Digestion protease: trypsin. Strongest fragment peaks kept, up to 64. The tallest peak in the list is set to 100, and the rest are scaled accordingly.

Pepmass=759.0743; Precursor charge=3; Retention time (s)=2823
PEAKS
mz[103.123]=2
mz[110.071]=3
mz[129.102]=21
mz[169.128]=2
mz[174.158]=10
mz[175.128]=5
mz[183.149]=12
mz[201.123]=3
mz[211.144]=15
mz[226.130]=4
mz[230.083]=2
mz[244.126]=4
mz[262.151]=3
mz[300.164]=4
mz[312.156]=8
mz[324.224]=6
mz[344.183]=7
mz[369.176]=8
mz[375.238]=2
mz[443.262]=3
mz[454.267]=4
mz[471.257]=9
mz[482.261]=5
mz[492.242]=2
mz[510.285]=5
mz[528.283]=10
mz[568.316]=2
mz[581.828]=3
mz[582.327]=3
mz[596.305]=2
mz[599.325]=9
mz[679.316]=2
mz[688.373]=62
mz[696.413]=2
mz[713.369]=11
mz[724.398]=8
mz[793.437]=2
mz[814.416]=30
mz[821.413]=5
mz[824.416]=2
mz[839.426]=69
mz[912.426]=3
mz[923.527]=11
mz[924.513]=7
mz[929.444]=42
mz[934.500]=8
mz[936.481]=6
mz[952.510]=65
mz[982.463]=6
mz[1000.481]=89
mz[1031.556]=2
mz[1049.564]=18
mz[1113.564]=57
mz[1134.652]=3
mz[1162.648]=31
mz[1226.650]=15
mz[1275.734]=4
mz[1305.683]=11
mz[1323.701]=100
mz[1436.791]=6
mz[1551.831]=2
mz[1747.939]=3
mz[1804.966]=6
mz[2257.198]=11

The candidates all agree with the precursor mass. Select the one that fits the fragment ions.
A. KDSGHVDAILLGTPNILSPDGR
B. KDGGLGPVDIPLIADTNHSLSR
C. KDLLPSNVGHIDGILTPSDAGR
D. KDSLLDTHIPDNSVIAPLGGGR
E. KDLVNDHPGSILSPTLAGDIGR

B: KDGGLGPVDIPLIADTNHSLSR.

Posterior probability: 99%
Ions assigned: Imm-H (110.071), int. IP-CO (183.149), int. SL (201.123), int. IP (211.144), b2 (244.126), y2 (262.151), y5++ (300.164), int. PVD (312.156), int. GPVD (369.176), y3 (375.238), a5 (443.262), b5 (471.257), b6 (528.283), b12++ (581.828), b12++ 13C (582.327), y5 (599.325), y6 (713.369), b8 (724.398), y7 (814.416), b9-H2O (821.413), b9 (839.426), y8-NH3 (912.426), a10 (924.513), y8 (929.444), b10-H2O (934.500), b10 (952.510), y9-H2O (982.463), y9 (1000.481), b11-H2O (1031.556), b11 (1049.564), y10 (1113.564), a12 (1134.652), b12 (1162.648), y11 (1226.650), b13 (1275.734), y12-H2O (1305.683), y12 (1323.701), y13 (1436.791), y16 (1747.939), y17 (1804.966)